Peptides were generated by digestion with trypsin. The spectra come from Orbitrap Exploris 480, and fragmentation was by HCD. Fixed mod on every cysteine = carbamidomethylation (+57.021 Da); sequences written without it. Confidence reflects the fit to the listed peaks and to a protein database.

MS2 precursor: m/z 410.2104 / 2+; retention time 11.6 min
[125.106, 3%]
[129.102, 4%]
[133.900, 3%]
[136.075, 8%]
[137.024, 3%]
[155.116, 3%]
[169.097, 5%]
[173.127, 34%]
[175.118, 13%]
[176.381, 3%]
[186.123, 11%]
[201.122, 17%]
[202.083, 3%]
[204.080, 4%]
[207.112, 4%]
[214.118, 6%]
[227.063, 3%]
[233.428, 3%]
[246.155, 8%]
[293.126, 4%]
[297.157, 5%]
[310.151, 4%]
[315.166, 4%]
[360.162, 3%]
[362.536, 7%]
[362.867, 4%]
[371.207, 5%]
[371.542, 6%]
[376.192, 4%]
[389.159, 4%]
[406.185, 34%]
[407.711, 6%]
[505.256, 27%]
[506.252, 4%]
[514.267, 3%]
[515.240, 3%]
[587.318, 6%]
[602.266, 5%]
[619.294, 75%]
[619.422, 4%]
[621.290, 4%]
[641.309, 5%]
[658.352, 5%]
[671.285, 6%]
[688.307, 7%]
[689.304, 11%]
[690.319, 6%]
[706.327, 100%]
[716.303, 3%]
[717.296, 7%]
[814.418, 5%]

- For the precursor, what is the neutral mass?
  First m/z − 1.00728, then × 2: 818.406 Da.

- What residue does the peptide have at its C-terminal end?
  Arginine, symbol R.

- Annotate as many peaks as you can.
  y(1) +R = 175.118; y(2) +A = 246.155; y(3) +C = 406.185; y(4) +V = 505.256; y(5) +N = 619.294; y(5)^2 = 310.151; y(6) +S = 706.327; b(2) +LS = 201.122; b(3) +N = 315.166; y(3)-NH3 = 389.159; y(5)-NH3 = 602.266; y(6)-NH3 = 689.304; b(3)-H2O = 297.157; a(2) = 173.127; int(NV-CO) = 186.123; int(SN) = 202.083; int(NV) = 214.118

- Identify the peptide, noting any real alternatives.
  LSNVCAR [0.99]